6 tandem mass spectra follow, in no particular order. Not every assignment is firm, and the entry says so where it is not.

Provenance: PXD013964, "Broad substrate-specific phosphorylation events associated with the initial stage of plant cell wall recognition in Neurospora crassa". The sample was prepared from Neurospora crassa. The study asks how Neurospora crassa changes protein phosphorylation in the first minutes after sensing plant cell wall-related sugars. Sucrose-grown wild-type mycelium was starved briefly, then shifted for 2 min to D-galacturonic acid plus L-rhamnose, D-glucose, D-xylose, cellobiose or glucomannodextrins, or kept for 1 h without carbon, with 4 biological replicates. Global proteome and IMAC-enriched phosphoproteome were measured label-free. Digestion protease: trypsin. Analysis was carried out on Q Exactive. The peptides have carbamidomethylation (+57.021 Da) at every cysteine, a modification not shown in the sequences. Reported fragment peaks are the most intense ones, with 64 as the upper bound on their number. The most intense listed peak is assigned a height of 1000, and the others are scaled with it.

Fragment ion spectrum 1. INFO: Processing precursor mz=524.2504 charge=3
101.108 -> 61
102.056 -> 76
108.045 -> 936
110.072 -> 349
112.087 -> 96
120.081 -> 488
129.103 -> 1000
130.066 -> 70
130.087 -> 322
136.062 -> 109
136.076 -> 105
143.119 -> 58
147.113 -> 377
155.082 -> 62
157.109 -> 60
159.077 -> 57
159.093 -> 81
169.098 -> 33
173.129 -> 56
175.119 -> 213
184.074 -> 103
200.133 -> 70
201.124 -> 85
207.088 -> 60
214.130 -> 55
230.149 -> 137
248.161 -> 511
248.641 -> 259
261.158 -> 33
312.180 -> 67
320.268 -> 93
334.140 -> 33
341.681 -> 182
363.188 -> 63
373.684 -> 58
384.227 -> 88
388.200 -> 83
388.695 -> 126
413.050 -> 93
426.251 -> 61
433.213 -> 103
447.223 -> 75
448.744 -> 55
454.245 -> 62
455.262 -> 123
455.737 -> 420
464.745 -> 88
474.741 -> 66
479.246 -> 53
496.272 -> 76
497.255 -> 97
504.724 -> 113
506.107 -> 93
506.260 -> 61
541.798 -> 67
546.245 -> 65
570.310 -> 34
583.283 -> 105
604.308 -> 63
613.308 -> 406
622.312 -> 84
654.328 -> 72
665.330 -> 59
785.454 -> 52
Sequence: RRNS[+79.9663]WIDTVDTK
Confidence in the match: firm, 99%
Monoisotopic mass: 1569.7301 Da
Precursor mass error: -0.4 ppm
Species: Neurospora crassa
Order not fixed by the main ion series: S4-D7, T8-V9
Matched peaks:
101.108 -> 61 [immonium K]
102.056 -> 76 [n/a]
108.045 -> 936 [n/a]
110.072 -> 349 [n/a]
112.087 -> 96 [immonium R-NH3]
120.081 -> 488 [n/a]
129.103 -> 1000 [y1-H2O]
130.066 -> 70 [n/a]
130.087 -> 322 [y1-NH3]
136.062 -> 109 [n/a]
136.076 -> 105 [n/a]
143.119 -> 58 [n/a]
147.113 -> 377 [y1]
155.082 -> 62 [n/a]
157.109 -> 60 [b2 2+]
159.077 -> 57 [n/a]
159.093 -> 81 [immonium W]
169.098 -> 33 [n/a]
173.129 -> 56 [n/a]
175.119 -> 213 [n/a]
184.074 -> 103 [n/a]
200.133 -> 70 [n/a]
201.124 -> 85 [n/a]
207.088 -> 60 [n/a]
214.130 -> 55 [b3 2+]
230.149 -> 137 [y2-H2O]
248.161 -> 511 [y2]
248.641 -> 259 [b4-H3PO4 2+]
261.158 -> 33 [n/a]
312.180 -> 67 [n/a]
320.268 -> 93 [n/a]
334.140 -> 33 [n/a]
341.681 -> 182 [b5-H3PO4 2+]
363.188 -> 63 [y3]
373.684 -> 58 [n/a]
384.227 -> 88 [n/a]
388.200 -> 83 [n/a]
388.695 -> 126 [n/a]
413.050 -> 93 [n/a]
426.251 -> 61 [n/a]
433.213 -> 103 [n/a]
447.223 -> 75 [n/a]
448.744 -> 55 [n/a]
454.245 -> 62 [n/a]
455.262 -> 123 [n/a]
455.737 -> 420 [b7-H3PO4 2+]
464.745 -> 88 [n/a]
474.741 -> 66 [n/a]
479.246 -> 53 [n/a]
496.272 -> 76 [b4-H3PO4]
497.255 -> 97 [n/a]
504.724 -> 113 [b7 2+]
506.107 -> 93 [n/a]
506.260 -> 61 [b8-H3PO4 2+]
541.798 -> 67 [n/a]
546.245 -> 65 [b8-H2O 2+]
570.310 -> 34 [n/a]
583.283 -> 105 [n/a]
604.308 -> 63 [n/a]
613.308 -> 406 [b10-H3PO4 2+]
622.312 -> 84 [n/a]
654.328 -> 72 [n/a]
665.330 -> 59 [n/a]
785.454 -> 52 [n/a]

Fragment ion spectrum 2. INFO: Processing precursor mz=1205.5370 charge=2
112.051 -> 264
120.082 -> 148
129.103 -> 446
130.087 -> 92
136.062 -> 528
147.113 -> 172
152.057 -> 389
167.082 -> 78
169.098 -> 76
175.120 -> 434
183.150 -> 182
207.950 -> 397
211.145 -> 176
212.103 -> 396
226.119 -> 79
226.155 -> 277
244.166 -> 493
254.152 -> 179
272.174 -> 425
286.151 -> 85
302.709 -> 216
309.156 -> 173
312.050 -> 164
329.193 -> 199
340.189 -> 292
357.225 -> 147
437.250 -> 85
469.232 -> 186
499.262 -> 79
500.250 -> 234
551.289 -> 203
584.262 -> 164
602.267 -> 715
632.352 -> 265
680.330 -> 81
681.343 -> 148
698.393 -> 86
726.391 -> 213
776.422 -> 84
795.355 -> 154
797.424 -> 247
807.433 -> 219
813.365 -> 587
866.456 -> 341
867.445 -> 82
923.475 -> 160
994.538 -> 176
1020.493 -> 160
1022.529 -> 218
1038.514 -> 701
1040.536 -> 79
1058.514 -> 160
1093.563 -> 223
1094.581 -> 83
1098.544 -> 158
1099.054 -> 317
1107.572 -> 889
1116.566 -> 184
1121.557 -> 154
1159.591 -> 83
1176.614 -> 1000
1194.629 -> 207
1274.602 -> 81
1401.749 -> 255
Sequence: REVNGGLAS[+79.9663]GVAT[+79.9663]PKPNPLEED
Confidence in the match: firm, 99%
Monoisotopic mass: 2409.0615 Da
Precursor mass error: -0.8 ppm
Species: Neurospora crassa
Order not fixed by the main ion series: R1-E2, V3-N4, G5-L7, S9-T13, P14-K15, P16-N17, P18-D22
Matched peaks:
112.051 -> 264 [n/a]
120.082 -> 148 [n/a]
129.103 -> 446 [n/a]
130.087 -> 92 [n/a]
136.062 -> 528 [n/a]
147.113 -> 172 [n/a]
152.057 -> 389 [n/a]
167.082 -> 78 [n/a]
169.098 -> 76 [n/a]
175.120 -> 434 [n/a]
183.150 -> 182 [n/a]
207.950 -> 397 [n/a]
211.145 -> 176 [n/a]
212.103 -> 396 [n/a]
226.119 -> 79 [n/a]
226.155 -> 277 [n/a]
244.166 -> 493 [n/a]
254.152 -> 179 [n/a]
272.174 -> 425 [n/a]
286.151 -> 85 [b2]
302.709 -> 216 [n/a]
309.156 -> 173 [int PNP]
312.050 -> 164 [n/a]
329.193 -> 199 [n/a]
340.189 -> 292 [int PLE]
357.225 -> 147 [a3]
437.250 -> 85 [int PKPN]
469.232 -> 186 [int PLEE]
499.262 -> 79 [b4]
500.250 -> 234 [n/a]
551.289 -> 203 [n/a]
584.262 -> 164 [y5-H2O]
602.267 -> 715 [y5]
632.352 -> 265 [n/a]
680.330 -> 81 [int PNPLEE]
681.343 -> 148 [n/a]
698.393 -> 86 [a7]
726.391 -> 213 [b7]
776.422 -> 84 [n/a]
795.355 -> 154 [y7-H2O]
797.424 -> 247 [b8]
807.433 -> 219 [n/a]
813.365 -> 587 [y7]
866.456 -> 341 [b9-H3PO4]
867.445 -> 82 [n/a]
923.475 -> 160 [b10-H3PO4]
994.538 -> 176 [n/a]
1020.493 -> 160 [y9-H2O]
1022.529 -> 218 [b11-H3PO4]
1038.514 -> 701 [y9]
1040.536 -> 79 [n/a]
1058.514 -> 160 [n/a]
1093.563 -> 223 [b12-H3PO4]
1094.581 -> 83 [n/a]
1098.544 -> 158 [n/a]
1099.054 -> 317 [n/a]
1107.572 -> 889 [n/a]
1116.566 -> 184 [n/a]
1121.557 -> 154 [y10-H3PO4]
1159.591 -> 83 [n/a]
1176.614 -> 1000 [n/a]
1194.629 -> 207 [n/a]
1274.602 -> 81 [b13-H3PO4]
1401.749 -> 255 [n/a]

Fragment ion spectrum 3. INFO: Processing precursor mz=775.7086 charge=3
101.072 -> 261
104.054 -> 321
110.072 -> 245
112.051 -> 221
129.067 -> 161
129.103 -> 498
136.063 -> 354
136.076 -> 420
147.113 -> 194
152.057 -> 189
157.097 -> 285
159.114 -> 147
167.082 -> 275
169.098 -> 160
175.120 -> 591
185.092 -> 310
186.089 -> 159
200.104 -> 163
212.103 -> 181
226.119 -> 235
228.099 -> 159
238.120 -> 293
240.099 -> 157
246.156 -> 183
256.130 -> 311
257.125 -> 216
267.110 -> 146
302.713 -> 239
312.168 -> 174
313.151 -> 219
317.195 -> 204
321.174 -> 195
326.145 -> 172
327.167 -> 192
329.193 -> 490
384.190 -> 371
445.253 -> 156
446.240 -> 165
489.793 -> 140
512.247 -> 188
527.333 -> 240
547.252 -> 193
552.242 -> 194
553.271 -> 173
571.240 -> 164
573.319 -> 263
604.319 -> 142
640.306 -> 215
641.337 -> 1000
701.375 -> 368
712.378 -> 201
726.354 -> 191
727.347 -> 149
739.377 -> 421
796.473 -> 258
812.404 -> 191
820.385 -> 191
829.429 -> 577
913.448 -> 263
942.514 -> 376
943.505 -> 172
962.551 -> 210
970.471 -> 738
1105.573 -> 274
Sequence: S[+79.9663]VSAGQQVPSAQYLQQQQAAR
Confidence in the match: fair, 80%
Next best: SVS[+79.9663]AGQQVPSAQYLQQQQAAR - speculative, 10%
Same sequence; the site is what is uncertain.
Species: Neurospora crassa
Matched peaks for the first candidate:
101.072 -> 261 [immonium Q]
104.054 -> 321 [n/a]
110.072 -> 245 [n/a]
112.051 -> 221 [n/a]
129.067 -> 161 [n/a]
129.103 -> 498 [n/a]
136.063 -> 354 [n/a]
136.076 -> 420 [immonium Y]
147.113 -> 194 [n/a]
152.057 -> 189 [n/a]
157.097 -> 285 [n/a]
159.114 -> 147 [n/a]
167.082 -> 275 [n/a]
169.098 -> 160 [b2-H3PO4]
175.120 -> 591 [y1]
185.092 -> 310 [n/a]
186.089 -> 159 [n/a]
200.104 -> 163 [n/a]
212.103 -> 181 [n/a]
226.119 -> 235 [n/a]
228.099 -> 159 [n/a]
238.120 -> 293 [n/a]
240.099 -> 157 [n/a]
246.156 -> 183 [y2]
256.130 -> 311 [b3-H3PO4]
257.125 -> 216 [int AGQ]
267.110 -> 146 [n/a]
302.713 -> 239 [n/a]
312.168 -> 174 [n/a]
313.151 -> 219 [n/a]
317.195 -> 204 [y3]
321.174 -> 195 [n/a]
326.145 -> 172 [n/a]
327.167 -> 192 [b4-H3PO4]
329.193 -> 490 [n/a]
384.190 -> 371 [b5-H3PO4]
445.253 -> 156 [y4]
446.240 -> 165 [n/a]
489.793 -> 140 [n/a]
512.247 -> 188 [b6-H3PO4]
527.333 -> 240 [n/a]
547.252 -> 193 [int PSAQY]
552.242 -> 194 [n/a]
553.271 -> 173 [n/a]
571.240 -> 164 [n/a]
573.319 -> 263 [y5]
604.319 -> 142 [n/a]
640.306 -> 215 [b7-H3PO4]
641.337 -> 1000 [n/a]
701.375 -> 368 [y6]
712.378 -> 201 [n/a]
726.354 -> 191 [n/a]
727.347 -> 149 [n/a]
739.377 -> 421 [b8-H3PO4]
796.473 -> 258 [n/a]
812.404 -> 191 [y7-NH3]
820.385 -> 191 [n/a]
829.429 -> 577 [y7]
913.448 -> 263 [n/a]
942.514 -> 376 [y8]
943.505 -> 172 [n/a]
962.551 -> 210 [n/a]
970.471 -> 738 [n/a]
1105.573 -> 274 [y9]

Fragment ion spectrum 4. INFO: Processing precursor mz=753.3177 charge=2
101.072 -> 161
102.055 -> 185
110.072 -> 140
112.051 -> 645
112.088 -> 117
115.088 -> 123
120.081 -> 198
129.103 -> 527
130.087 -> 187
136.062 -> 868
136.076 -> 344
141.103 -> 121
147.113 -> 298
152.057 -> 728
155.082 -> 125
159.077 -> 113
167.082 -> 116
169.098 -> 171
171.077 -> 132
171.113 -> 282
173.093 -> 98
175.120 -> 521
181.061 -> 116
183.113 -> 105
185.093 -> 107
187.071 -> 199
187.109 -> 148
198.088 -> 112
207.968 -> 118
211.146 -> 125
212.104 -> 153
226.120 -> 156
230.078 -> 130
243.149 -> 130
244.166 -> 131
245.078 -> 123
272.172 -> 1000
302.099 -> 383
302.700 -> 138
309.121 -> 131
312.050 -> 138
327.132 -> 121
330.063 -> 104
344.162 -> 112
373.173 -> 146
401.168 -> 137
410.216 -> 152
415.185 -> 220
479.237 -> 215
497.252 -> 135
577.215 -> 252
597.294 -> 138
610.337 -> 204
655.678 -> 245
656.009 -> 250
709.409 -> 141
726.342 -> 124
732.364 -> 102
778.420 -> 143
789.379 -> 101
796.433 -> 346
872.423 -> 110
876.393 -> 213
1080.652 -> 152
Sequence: IGEDVS[+79.9663]VISSS[+79.9663]PR
Confidence in the match: tentative, 50%
Next best: IGEDVS[+79.9663]VIS[+79.9663]SSPR - speculative, 15%; IGEDVSVIS[+79.9663]SS[+79.9663]PR - speculative, 10%; IGEDVS[+79.9663]VISS[+79.9663]SPR - speculative, 10%; none of these - speculative, 15%
Same sequence; the site is what is uncertain.
Species: Neurospora crassa
Matched peaks for the first candidate:
101.072 -> 161 [n/a]
102.055 -> 185 [immonium E]
110.072 -> 140 [n/a]
112.051 -> 645 [n/a]
112.088 -> 117 [immonium R-NH3]
115.088 -> 123 [n/a]
120.081 -> 198 [n/a]
129.103 -> 527 [n/a]
130.087 -> 187 [n/a]
136.062 -> 868 [n/a]
136.076 -> 344 [n/a]
141.103 -> 121 [n/a]
147.113 -> 298 [n/a]
152.057 -> 728 [n/a]
155.082 -> 125 [n/a]
159.077 -> 113 [n/a]
167.082 -> 116 [n/a]
169.098 -> 171 [n/a]
171.077 -> 132 [n/a]
171.113 -> 282 [b2]
173.093 -> 98 [n/a]
175.120 -> 521 [y1]
181.061 -> 116 [n/a]
183.113 -> 105 [n/a]
185.093 -> 107 [n/a]
187.071 -> 199 [n/a]
187.109 -> 148 [n/a]
198.088 -> 112 [n/a]
207.968 -> 118 [n/a]
211.146 -> 125 [n/a]
212.104 -> 153 [n/a]
226.120 -> 156 [n/a]
230.078 -> 130 [n/a]
243.149 -> 130 [n/a]
244.166 -> 131 [n/a]
245.078 -> 123 [n/a]
272.172 -> 1000 [y2]
302.099 -> 383 [n/a]
302.700 -> 138 [n/a]
309.121 -> 131 [n/a]
312.050 -> 138 [n/a]
327.132 -> 121 [n/a]
330.063 -> 104 [n/a]
344.162 -> 112 [n/a]
373.173 -> 146 [n/a]
401.168 -> 137 [n/a]
410.216 -> 152 [n/a]
415.185 -> 220 [b4]
479.237 -> 215 [n/a]
497.252 -> 135 [n/a]
577.215 -> 252 [n/a]
597.294 -> 138 [n/a]
610.337 -> 204 [n/a]
655.678 -> 245 [n/a]
656.009 -> 250 [n/a]
709.409 -> 141 [n/a]
726.342 -> 124 [n/a]
732.364 -> 102 [n/a]
778.420 -> 143 [n/a]
789.379 -> 101 [n/a]
796.433 -> 346 [n/a]
872.423 -> 110 [n/a]
876.393 -> 213 [n/a]
1080.652 -> 152 [n/a]

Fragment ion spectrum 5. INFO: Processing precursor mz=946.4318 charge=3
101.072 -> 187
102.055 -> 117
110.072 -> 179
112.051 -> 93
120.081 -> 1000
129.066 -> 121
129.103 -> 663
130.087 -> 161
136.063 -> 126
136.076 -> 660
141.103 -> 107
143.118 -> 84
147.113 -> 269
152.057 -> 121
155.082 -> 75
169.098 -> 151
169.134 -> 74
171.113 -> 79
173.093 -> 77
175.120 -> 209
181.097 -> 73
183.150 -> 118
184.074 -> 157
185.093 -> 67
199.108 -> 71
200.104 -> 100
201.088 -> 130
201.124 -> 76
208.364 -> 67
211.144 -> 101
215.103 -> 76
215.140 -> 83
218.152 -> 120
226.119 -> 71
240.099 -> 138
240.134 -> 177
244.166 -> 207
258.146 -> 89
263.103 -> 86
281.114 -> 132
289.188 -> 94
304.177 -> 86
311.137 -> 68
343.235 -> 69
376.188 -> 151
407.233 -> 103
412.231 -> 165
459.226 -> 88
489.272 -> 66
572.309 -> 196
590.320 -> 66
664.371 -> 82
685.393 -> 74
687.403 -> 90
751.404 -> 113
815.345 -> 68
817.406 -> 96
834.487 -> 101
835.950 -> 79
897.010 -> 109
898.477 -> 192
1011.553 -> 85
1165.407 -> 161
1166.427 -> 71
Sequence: RFS[+79.9663]TTFDDDYAEQAVLFSSGIM[+15.9949]LK
Confidence in the match: tentative, 40%
Next best: RFSTT[+79.9663]FDDDYAEQAVLFSSGIM[+15.9949]LK - speculative, 25%; RFST[+79.9663]TFDDDYAEQAVLFSSGIM[+15.9949]LK - speculative, 25%
Same sequence; the site is what is uncertain.
Species: Neurospora crassa
Matched peaks for the first candidate:
101.072 -> 187 [immonium Q]
102.055 -> 117 [immonium E]
110.072 -> 179 [n/a]
112.051 -> 93 [n/a]
120.081 -> 1000 [immonium F]
129.066 -> 121 [n/a]
129.103 -> 663 [y1-H2O]
130.087 -> 161 [y1-NH3]
136.063 -> 126 [n/a]
136.076 -> 660 [immonium Y]
141.103 -> 107 [n/a]
143.118 -> 84 [n/a]
147.113 -> 269 [y1]
152.057 -> 121 [n/a]
155.082 -> 75 [n/a]
169.098 -> 151 [n/a]
169.134 -> 74 [n/a]
171.113 -> 79 [n/a]
173.093 -> 77 [n/a]
175.120 -> 209 [n/a]
181.097 -> 73 [n/a]
183.150 -> 118 [n/a]
184.074 -> 157 [n/a]
185.093 -> 67 [n/a]
199.108 -> 71 [n/a]
200.104 -> 100 [n/a]
201.088 -> 130 [n/a]
201.124 -> 76 [n/a]
208.364 -> 67 [n/a]
211.144 -> 101 [n/a]
215.103 -> 76 [n/a]
215.140 -> 83 [n/a]
218.152 -> 120 [n/a]
226.119 -> 71 [n/a]
240.099 -> 138 [n/a]
240.134 -> 177 [int SGI-H2O]
244.166 -> 207 [n/a]
258.146 -> 89 [int SGI]
263.103 -> 86 [n/a]
281.114 -> 132 [n/a]
289.188 -> 94 [n/a]
304.177 -> 86 [b2]
311.137 -> 68 [n/a]
343.235 -> 69 [y3-CH4SO]
376.188 -> 151 [n/a]
407.233 -> 103 [y3]
412.231 -> 165 [n/a]
459.226 -> 88 [n/a]
489.272 -> 66 [n/a]
572.309 -> 196 [n/a]
590.320 -> 66 [n/a]
664.371 -> 82 [y6]
685.393 -> 74 [n/a]
687.403 -> 90 [y7-CH4SO]
751.404 -> 113 [y7]
815.345 -> 68 [b14-H3PO4 2+]
817.406 -> 96 [n/a]
834.487 -> 101 [n/a]
835.950 -> 79 [n/a]
897.010 -> 109 [n/a]
898.477 -> 192 [y8]
1011.553 -> 85 [y9]
1165.407 -> 161 [n/a]
1166.427 -> 71 [n/a]

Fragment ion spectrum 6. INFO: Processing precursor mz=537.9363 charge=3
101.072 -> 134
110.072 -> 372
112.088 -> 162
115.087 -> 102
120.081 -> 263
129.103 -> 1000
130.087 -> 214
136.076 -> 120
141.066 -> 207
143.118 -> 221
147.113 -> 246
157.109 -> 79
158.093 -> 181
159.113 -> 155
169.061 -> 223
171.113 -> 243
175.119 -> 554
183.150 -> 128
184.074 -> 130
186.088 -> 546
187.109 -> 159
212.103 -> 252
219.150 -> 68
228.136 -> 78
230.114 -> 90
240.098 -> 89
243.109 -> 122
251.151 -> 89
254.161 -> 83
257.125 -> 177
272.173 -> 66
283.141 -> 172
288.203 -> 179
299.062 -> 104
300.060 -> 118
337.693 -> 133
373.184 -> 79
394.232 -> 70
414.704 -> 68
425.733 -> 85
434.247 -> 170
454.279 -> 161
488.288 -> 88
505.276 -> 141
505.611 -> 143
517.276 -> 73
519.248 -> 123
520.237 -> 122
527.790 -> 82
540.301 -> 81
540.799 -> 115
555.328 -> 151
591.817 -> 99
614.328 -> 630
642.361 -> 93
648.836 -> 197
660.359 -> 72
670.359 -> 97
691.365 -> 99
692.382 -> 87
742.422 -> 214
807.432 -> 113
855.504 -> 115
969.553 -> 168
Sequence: unassigned